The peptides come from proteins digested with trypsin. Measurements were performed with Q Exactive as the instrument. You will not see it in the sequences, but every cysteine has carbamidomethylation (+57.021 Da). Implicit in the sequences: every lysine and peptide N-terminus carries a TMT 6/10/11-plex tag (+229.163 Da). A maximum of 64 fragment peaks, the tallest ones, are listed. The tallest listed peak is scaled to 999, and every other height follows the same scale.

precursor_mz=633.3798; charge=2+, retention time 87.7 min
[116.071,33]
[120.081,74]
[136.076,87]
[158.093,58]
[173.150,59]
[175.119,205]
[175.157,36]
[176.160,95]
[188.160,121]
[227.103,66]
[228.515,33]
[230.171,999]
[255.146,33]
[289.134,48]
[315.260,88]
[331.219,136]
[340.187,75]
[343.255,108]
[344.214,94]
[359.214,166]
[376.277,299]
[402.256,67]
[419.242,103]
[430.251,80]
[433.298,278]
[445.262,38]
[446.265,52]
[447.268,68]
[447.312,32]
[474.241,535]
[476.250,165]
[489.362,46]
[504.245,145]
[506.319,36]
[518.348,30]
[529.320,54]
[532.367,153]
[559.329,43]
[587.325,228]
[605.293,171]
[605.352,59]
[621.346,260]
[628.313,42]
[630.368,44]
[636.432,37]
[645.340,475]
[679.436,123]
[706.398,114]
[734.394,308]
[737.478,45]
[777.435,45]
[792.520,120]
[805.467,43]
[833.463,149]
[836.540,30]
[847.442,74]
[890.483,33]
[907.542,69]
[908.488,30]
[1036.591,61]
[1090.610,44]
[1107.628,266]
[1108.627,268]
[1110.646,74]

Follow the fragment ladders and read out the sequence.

The 2+ precursor at m/z 633.3798 corresponds to a neutral mass of 1264.745 Da.

We read the y series from the C-terminus, starting from water plus a proton (19.018):
y1 376.277: +357.259 = K(+229.16)
y2 433.298: +57.021 = G
y3 532.367: +99.069 = V
y4 679.436: +147.069 = F
y5 792.520: +113.084 = L/I
y6 907.542: +115.022 = D
Going from the last y ion to the whole peptide (MH+): 358.21 = E with the terminal +229.16

b series, N-terminal end first, starting from the mass of a proton (1.007):
b1 359.214: +358.207 = E with the terminal +229.16
b2 474.241: +115.027 = D
b3 587.325: +113.084 = L/I
b4 734.394: +147.069 = F
b5 833.463: +99.069 = V
b6 890.483: +57.020 = G
Step from the last b ion to MH+ less water: 357.26 = K(+229.16)

The peptide EDLFVGK is the match, with a theoretical mass of 1264.743 Da. The steps do not tell L from I, so the letters chosen there are not shown by the ladders.

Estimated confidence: 0.99
Peak labels:
intact tag 230.171
b2 474.241
b4 734.394
y1 376.277
y2 433.298
b3 587.325
b1 359.214
y3 532.367
b5 833.463
a1 331.219
y4 679.436
y5 792.520
a4 706.398
imm F 120.081
y6 907.542
a5 805.467
a3 559.329
b6 890.483